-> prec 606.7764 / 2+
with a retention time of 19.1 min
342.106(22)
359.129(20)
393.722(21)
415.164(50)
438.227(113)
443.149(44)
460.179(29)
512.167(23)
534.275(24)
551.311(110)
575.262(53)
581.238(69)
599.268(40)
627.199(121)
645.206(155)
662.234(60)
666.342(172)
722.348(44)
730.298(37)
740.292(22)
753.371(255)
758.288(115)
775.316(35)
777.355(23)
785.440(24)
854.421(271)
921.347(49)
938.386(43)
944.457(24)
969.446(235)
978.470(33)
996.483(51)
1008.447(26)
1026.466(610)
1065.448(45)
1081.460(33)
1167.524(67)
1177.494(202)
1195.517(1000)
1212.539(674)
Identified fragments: 342.106 b3-17, 359.129 b3, 438.227 y3, 443.149 b4-17, 460.179 b4, 551.311 y4, 645.206 b6-17, 662.234 b6, 666.342 y5, 753.371 y6, 758.288 b7-17, 775.316 b7, 854.421 y7, 921.347 b8-17, 938.386 b8, 969.446 y8, 1008.447 y9-18, 1026.466 y9, 1212.539 parent
Likeliest peptide: WGN[+0.9840]TSDIYQK [0.99]
Calculated monoisotopic mass: 1211.5459 Da
Matched intensity: 60%
Bond coverage: 8 of 9
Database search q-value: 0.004
Protein match: Putative peptidase domain-containing protein (PDIGIT_LOCUS2863, A0A9W4U5V0)
Protein positions: 88-97
Taxon: Periconia digitata
Stretches of unproven order: Q9-K10

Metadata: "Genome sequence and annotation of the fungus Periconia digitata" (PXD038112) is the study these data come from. The sample material stems from Periconia digitata. Recorded for this sample: strain: Y3 (CNCM I-4278); material: mycelium. Cleaved with trypsin. These spectra were measured on timsTOF Pro.